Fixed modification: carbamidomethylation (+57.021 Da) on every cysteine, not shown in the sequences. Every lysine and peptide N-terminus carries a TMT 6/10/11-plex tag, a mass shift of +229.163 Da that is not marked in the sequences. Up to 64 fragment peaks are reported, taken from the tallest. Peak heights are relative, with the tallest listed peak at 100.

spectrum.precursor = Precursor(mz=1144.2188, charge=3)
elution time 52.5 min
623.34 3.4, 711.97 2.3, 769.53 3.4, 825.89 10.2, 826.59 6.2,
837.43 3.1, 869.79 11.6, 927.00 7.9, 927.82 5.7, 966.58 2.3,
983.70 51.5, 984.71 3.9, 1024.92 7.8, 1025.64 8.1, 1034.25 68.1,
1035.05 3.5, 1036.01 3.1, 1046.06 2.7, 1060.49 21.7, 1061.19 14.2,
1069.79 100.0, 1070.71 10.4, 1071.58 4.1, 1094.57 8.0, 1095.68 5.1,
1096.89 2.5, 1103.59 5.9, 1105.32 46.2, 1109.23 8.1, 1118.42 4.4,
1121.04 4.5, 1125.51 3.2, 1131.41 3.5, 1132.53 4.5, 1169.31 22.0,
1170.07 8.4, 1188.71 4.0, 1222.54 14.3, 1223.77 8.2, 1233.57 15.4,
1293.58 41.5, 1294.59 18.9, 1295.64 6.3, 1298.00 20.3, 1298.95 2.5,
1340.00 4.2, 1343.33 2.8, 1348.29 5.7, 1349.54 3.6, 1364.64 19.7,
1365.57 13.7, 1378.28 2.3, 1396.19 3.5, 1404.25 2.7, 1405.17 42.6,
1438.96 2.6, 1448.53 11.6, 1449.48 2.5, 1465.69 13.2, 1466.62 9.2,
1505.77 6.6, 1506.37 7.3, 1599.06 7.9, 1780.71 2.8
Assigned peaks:
623.34	y5
711.97	b8++
769.53	b9++
825.89	b10++
837.43	y7
869.79	b11++
927.00	b12++
966.58	y8
983.70	b13++
1034.25	b14++
1060.49	b15-H2O++
1069.79	b15++
1094.57	y9
1095.68	y9 M+1
1105.32	b16++
1169.31	b17++
1222.54	y10
1233.57	b18++
1293.58	y11
1294.59	y11 M+1
1298.00	b19++
1348.29	b20++
1364.64	y12
1365.57	y12 M+1
1405.17	b21++
1448.53	b22++
1465.69	y13
1466.62	y13 M+1
1505.77	b23++
1599.06	b24++
1780.71	y16
Proposed sequence: EALKDEYDDLSDLTAAQQETLSDWES - confident
Modifications: only the fixed ones
Formula: C142[13C]8H230N32[15N]2O57
Monoisotopic mass: 3429.6353 Da
Bonds covered: 17 of 25
Taxon: Homo sapiens

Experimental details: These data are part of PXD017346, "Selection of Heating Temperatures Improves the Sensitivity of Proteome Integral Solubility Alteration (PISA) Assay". Origin (species): Homo sapiens. Recorded for this sample: material: cell line lysate. Digestion enzyme: trypsin. Instrument = Orbitrap Fusion; fragmentation = CID. Fragment masses are of low resolution, good to about 0.5 m/z.